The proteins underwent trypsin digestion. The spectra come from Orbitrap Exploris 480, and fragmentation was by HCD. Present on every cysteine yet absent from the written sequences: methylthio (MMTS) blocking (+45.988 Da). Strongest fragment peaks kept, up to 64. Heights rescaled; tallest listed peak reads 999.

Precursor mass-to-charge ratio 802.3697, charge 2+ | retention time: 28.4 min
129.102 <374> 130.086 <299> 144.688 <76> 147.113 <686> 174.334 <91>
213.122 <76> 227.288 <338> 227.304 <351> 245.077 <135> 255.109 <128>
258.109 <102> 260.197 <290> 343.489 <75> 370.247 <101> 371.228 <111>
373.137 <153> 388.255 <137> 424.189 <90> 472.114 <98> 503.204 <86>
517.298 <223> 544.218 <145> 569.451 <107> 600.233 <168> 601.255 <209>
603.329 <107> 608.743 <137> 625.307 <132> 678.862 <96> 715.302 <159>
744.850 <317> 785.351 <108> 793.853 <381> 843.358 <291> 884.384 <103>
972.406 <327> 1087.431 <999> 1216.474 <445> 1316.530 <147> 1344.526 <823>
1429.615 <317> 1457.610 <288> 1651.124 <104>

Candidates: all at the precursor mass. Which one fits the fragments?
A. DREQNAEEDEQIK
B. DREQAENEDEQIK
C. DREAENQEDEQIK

Chosen: C (DREAENQEDEQIK).

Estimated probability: 0.90
Peak annotations: 129.102 y1-H2O | 130.086 y1-NH3 | 147.113 y1 | 245.077 internal-ED | 255.109 b2-NH3 | 258.109 internal-QE | 260.197 y2 | 370.247 y3-H2O | 371.228 y3-NH3 | 373.137 internal-QED | 388.255 y3 | 517.298 y4 | 544.218 b9(2+) | 600.233 b10-NH3(2+) | 601.255 b5 | 608.743 b10(2+) | 715.302 b6 | 744.850 y12(2+) | 793.853 parent-NH3(2+) | 843.358 b7 | 972.406 b8 | 1087.431 b9 | 1216.474 b10 | 1316.530 a11 | 1344.526 b11 | 1429.615 a12 | 1457.610 b12